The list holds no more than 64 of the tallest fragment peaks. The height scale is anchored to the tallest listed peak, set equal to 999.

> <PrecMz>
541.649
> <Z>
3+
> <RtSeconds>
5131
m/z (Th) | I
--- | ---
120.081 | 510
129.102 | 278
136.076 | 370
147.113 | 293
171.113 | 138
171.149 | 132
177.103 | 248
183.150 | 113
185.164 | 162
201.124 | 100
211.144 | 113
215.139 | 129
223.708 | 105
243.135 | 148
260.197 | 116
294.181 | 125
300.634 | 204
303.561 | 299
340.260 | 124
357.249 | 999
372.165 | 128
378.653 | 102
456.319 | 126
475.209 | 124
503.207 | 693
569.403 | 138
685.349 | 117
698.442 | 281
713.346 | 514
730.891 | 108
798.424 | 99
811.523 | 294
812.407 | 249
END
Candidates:
1. HSFMPIVLELVPLK, probability 99%
Modifications: none
Calculated monoisotopic mass: 1621.9266 Da
Matched intensity: 73%
Bonds covered: 11 of 13
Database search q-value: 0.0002
Peptide ends: one end was not made by the enzyme
Order not fixed by the main ion series: H1-F3
Fragment assignments: 357.249 -> y3; 503.207 -> b4; 713.346 -> b6; 120.081 -> Imm-F; 811.523 -> y7; 147.113 -> y1; 698.442 -> y6; 129.102 -> y1-H2O; 812.407 -> b7; 300.634 -> b5²⁺; 243.135 -> int LE; 569.403 -> y5; 215.139 -> int LE-CO; 372.165 -> b3; 456.319 -> y4; 475.209 -> a4; 685.349 -> a6; 260.197 -> y2; 211.144 -> int PI; 183.150 -> int PI-CO

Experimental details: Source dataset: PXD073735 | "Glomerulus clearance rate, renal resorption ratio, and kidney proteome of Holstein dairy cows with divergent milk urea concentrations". Organism of origin: Bos taurus. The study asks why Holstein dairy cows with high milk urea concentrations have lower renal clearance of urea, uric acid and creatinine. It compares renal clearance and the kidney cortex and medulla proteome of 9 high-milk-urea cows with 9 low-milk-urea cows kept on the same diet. Conditions of this sample: strain: German Holstein; material: kidney cortex and medulla; medium: total mixed ration, 15% crude protein. Proteins were cut into peptides with trypsin. Note that the instrument was Q Exactive HF.